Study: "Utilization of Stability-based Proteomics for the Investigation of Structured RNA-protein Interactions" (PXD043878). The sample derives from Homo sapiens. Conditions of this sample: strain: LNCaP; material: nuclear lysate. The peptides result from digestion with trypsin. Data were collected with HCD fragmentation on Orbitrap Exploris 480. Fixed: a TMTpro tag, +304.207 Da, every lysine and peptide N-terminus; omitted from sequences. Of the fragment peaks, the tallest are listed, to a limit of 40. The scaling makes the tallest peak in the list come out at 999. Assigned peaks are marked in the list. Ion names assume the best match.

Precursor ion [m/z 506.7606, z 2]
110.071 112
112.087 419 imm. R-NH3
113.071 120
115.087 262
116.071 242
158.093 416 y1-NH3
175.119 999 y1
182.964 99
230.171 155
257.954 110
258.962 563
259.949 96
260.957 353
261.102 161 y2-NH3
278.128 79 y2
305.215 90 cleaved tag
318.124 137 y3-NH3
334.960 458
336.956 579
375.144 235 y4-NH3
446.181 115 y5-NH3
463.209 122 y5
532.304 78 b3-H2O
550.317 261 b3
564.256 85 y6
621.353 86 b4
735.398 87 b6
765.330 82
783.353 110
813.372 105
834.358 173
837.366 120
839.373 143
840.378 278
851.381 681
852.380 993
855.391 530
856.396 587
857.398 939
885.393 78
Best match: GSTAGGCR (prob. 0.99)
Monoisotopic mass: 1011.5092 Da
Precursor mass error: -2.5 ppm
Share of listed intensity explained: 30%
Cleavages seen: 5 of 7
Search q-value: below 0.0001
Observed mass: 1011.507 Da